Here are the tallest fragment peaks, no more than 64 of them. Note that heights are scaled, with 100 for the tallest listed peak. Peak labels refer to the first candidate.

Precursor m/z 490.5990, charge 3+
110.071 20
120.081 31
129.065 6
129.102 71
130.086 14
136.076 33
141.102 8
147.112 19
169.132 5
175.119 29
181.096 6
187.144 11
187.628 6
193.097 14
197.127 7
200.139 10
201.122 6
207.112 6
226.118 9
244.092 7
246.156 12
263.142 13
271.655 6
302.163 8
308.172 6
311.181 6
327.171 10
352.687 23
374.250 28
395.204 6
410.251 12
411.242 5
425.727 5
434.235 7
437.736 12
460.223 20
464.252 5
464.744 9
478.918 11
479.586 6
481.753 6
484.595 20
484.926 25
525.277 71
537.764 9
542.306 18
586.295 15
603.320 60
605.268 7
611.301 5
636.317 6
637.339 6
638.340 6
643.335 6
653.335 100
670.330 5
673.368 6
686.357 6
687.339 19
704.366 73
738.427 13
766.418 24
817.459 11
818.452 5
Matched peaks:
- 175.119: y1
- 187.628: y3^2+
- 200.139: KA internal
- 244.092: DQ internal
- 246.156: y2
- 263.142: b4^2+
- 302.163: y5^2+
- 311.181: b2
- 327.171: b5^2+
- 352.687: y6^2+
- 374.250: y3
- 410.251: b3
- 425.727: b7-NH3^2+
- 434.235: b7^2+
- 464.252: y8-H2O^2+
- 464.744: y8-NH3^2+
- 484.595: prec-H2O^3+
- 484.926: prec-NH3^3+
- 525.277: b4
- 586.295: y5-NH3
- 603.320: y5
- 653.335: b5
- 686.357: y6-H2O
- 687.339: y6-NH3
- 704.366: y6
- 738.427: a6
- 766.418: b6
- 817.459: y7
Likeliest peptide: [Delta:H(2)C(2)]-RQVDQLTNDKAR
Match probability: 0.85
Competing matches: another sequence or form (confidence 0.15)
Explained intensity: 60%
From protein: Vimentin (VIM, P08670)
Species: Homo sapiens
Measured neutral mass: 1468.775 Da
Stretches of unproven order: R1-Q2, N8-D9

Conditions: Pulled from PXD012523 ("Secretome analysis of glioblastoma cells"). The analysed material came from Homo sapiens. The proteins underwent trypsin digestion. Spectra were acquired by HCD fragmentation; the instrument was Q Exactive.